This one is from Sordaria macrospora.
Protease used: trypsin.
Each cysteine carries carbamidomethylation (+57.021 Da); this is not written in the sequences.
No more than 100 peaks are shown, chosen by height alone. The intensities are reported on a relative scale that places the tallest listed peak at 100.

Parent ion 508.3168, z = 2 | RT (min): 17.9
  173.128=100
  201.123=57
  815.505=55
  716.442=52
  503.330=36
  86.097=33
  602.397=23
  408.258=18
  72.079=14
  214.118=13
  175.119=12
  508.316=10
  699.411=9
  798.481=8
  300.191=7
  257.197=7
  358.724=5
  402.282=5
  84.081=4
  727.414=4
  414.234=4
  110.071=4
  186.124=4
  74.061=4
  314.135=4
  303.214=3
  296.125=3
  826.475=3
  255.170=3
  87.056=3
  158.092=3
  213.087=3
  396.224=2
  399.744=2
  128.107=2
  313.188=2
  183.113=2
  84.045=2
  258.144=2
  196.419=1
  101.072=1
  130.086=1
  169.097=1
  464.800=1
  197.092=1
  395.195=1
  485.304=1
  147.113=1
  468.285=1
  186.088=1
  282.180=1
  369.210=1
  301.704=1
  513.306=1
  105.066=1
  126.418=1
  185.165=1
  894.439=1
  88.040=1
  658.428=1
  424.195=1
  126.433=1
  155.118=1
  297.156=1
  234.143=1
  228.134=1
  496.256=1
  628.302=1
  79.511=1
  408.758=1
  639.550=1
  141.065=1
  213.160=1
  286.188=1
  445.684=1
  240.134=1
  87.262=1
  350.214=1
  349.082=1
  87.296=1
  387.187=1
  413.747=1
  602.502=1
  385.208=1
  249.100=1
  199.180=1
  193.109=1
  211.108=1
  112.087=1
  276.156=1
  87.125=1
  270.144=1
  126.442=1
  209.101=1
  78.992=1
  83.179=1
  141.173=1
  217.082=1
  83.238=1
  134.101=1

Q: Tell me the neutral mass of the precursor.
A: 1014.619 Da. Working: subtract the proton mass 1.00728 from the m/z, then multiply by 2.

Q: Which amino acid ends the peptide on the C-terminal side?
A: That is arginine (R).

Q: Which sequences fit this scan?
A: SIVNVTVKR (confidence 0.99)

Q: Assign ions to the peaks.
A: 173.128 is a2, 201.123 is b2, 815.505 is y7, 716.442 is y6, 503.330 is y4, 86.097 is imm L/I, 602.397 is y5, 408.258 is y7++, 72.079 is imm V, 214.118 is internal-VN, 175.119 is y1, 508.316 is parent++, 699.411 is y6-NH3, 798.481 is y7-NH3, 300.191 is b3, 358.724 is y6++, 402.282 is y3, 84.081 is imm K-NH3, 414.234 is b4, 186.124 is internal-VN-CO, 74.061 is imm T, 303.214 is y2, 87.056 is imm N, 158.092 is y1-NH3, 396.224 is b4-H2O, 399.744 is y7-NH3++, 313.188 is internal-VNV, 183.113 is b2-H2O, 464.800 is y8++, 485.304 is a5, 282.180 is b3-H2O, 301.704 is y5++, 513.306 is b5, 185.165 is internal-IV-CO, 408.758 is y7++ iso1, 213.160 is internal-IV, 286.188 is y2-NH3, 350.214 is y6-NH3++, 112.087 is imm R-NH3

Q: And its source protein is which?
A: Survival factor 1 (SMACR_01812, A0A8S9A091), residues 146 to 154.

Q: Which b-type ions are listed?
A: b2, b3, b4 and b5.

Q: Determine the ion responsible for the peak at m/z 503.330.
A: m/z 503.330 = y4; the last 4 residues (TVKR), charge 1+.